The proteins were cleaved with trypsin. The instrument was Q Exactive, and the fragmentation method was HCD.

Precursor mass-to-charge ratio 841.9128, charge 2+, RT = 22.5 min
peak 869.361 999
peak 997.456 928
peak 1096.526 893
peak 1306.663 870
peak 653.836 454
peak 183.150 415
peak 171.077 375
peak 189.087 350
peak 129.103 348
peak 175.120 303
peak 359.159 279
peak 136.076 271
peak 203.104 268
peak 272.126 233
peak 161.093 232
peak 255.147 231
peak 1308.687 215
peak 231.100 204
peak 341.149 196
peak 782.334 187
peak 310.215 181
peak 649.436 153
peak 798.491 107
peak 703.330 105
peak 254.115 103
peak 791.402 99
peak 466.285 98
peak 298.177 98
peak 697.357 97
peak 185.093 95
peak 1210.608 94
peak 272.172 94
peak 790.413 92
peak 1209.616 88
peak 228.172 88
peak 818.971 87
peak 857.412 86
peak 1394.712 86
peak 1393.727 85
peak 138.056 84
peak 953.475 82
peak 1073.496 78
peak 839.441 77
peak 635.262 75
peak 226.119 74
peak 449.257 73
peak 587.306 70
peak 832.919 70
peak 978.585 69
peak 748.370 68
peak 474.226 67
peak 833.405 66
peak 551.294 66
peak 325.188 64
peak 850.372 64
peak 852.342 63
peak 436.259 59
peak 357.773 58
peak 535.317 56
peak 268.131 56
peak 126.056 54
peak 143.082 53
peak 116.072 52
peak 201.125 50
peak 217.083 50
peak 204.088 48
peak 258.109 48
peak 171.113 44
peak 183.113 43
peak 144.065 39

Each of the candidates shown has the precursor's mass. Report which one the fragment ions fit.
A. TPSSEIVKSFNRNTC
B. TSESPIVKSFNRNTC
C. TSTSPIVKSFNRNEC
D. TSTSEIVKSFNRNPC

Which one? C, TSTSPIVKSFNRNEC.

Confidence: near certain
Peak assignments: 161.093: a2 | 171.077: b2-H2O | 185.093: internal SP | 189.087: b2 | 228.172: internal VK | 272.126: b3-H2O | 298.177: internal SPI | 310.215: internal PIV | 359.159: b4-H2O | 474.226: b5 | 587.306: b6 | 635.262: y5 | 653.836: y11++ | 697.357: y12++ | 782.334: y6 | 791.402: y14++ | 832.919: p-H2O++ | 833.405: p-NH3++ | 852.342: y7-NH3 | 869.361: y7 | 997.456: y8 | 1096.526: y9 | 1209.616: y10 | 1210.608: y10 13C | 1306.663: y11